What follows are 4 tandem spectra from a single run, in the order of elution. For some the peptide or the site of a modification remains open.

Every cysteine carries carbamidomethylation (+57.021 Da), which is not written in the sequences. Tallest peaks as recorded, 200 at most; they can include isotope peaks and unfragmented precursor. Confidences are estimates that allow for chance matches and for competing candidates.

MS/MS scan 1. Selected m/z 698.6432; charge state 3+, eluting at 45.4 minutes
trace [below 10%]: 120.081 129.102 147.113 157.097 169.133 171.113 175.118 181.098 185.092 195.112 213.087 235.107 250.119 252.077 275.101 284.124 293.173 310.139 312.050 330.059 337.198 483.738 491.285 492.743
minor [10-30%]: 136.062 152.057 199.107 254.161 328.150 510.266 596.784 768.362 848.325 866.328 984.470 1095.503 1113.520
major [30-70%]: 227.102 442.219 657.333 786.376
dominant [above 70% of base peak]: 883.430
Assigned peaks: 120.081 [F immonium] | 171.113 [internal PT-CO] | 175.118 [y1+] | 181.098 [internal PT-H2O] | 199.107 [internal PT] | 227.102 [internal PE] | 235.107 [internal FS] | 254.161 [b2+] | 310.139 [internal PET-H2O] | 328.150 [internal PET] | 337.198 [b3-H2O+] | 442.219 [y7++] | 483.738 [y8-H2O++] | 492.743 [y8++] | 510.266 [y4+] | 596.784 [y10-H2O++] | 657.333 [y5+] | 768.362 [y6-H2O+] | 786.376 [y6+] | 883.430 [y7+] | 984.470 [y8+] | 1095.503 [y9-H2O+] | 1113.520 [y9+]
Suggested sequence: RPTSTSSS(ph)PETPEFSTFR (prob. 35%); RPTSTSS(ph)SPETPEFSTFR (prob. 15%); RPT(ph)STSSSPETPEFSTFR (prob. 10%); RPTSTS(ph)SSPETPEFSTFR (prob. 10%)

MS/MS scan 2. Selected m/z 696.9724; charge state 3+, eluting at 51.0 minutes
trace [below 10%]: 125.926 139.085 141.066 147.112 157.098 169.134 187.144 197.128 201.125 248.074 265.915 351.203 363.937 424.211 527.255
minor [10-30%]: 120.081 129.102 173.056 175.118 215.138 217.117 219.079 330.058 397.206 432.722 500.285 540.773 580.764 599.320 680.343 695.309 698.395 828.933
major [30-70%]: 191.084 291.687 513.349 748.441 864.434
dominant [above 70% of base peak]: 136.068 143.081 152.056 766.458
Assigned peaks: 129.102 [y1-H2O+] | 147.112 [y1+] | 191.084 [a2+] | 219.079 [b2+] | 291.687 [y5-H3PO4++] | 397.206 [internal PGLE] | 424.211 [y7-NH3++] | 432.722 [y7++] | 513.349 [y4+] | 680.343 [y5+] | 766.458 [y7-H3PO4+] | 864.434 [y7+]
Suggested sequence: SMGTGDT(ph)PGLEVPSS(ph)PLRK (prob. 65%); SMGT(ph)GDTPGLEVPSS(ph)PLRK (prob. 20%)

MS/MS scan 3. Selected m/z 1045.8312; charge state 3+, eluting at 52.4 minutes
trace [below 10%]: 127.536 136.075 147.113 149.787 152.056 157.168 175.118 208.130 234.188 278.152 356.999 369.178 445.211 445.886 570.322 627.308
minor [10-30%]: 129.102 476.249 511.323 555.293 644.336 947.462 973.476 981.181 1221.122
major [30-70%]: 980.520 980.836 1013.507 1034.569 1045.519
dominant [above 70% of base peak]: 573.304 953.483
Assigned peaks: 129.102 [y1-H2O+] | 147.113 [y1+] | 278.152 [y2+] | 369.178 [b3-NH3+] | 476.249 [y4+] | 555.293 [y5-H2O+] | 570.322 [b5+] | 573.304 [y5+] | 627.308 [y6-NH3+] | 644.336 [y6+] | 953.483 [b18-H3PO4++] | 973.476 [b9+] | 1034.569 [y10-H3PO4+]
Suggested sequence: KQELANSSDATLPDRPLS(ph)PPLT(ph)APPTMK (prob. 75%); KQELANSS(ph)DATLPDRPLSPPLT(ph)APPTMK (prob. 5%); KQELANS(ph)SDATLPDRPLSPPLT(ph)APPTMK (prob. 5%)

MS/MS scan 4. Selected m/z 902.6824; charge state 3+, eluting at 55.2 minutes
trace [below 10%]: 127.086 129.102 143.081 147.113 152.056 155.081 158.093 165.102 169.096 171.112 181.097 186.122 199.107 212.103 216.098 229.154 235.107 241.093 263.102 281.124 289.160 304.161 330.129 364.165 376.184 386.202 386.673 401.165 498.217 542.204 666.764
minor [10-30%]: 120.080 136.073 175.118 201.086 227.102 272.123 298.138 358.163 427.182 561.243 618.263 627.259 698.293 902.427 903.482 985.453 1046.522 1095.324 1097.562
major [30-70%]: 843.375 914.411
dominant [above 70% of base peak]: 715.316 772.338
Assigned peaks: 120.080 [F immonium] | 127.086 [internal GP-CO] | 143.081 [internal AA] | 155.081 [internal GP] | 158.093 [y1-NH3+] | 175.118 [y1+] | 199.107 [internal PE-CO] | 201.086 [internal EA] | 212.103 [internal GPG] | 227.102 [internal PE] | 235.107 [b2+] | 272.123 [y4-H2O++] | 281.124 [y4++] | 298.138 [internal PEA] | 304.161 [y2+] | 330.129 [internal EAE] | 358.163 [y6++] | 364.165 [b3-H2O+] | 386.673 [y7++] | 401.165 [internal EAEA] | 427.182 [internal EPEA] | 498.217 [internal PEAEA] | 542.204 [b4+] | 561.243 [y4+] | 618.263 [y5+] | 627.259 [internal PEAEAE] | 698.293 [y6-NH3+] | 715.316 [y6+] | 772.338 [y7+] | 843.375 [y8+] | 914.411 [y9+] | 985.453 [y10+] | 1095.324 [b8+]
Suggested sequence: FSFCCS(ph)PEPEAEAEAAAGPGPCER (prob. 99%)
Mods: phosphorylation on S6; Calculated monoisotopic mass: 2705.0234 Da; Precursor error: +0.7 ppm; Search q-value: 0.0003

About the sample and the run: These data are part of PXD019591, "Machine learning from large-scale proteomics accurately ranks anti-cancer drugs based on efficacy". Taxon: Homo sapiens. Conditions of this sample: material: cancer cell line. Protease: trypsin. Acquired on Q Exactive Plus.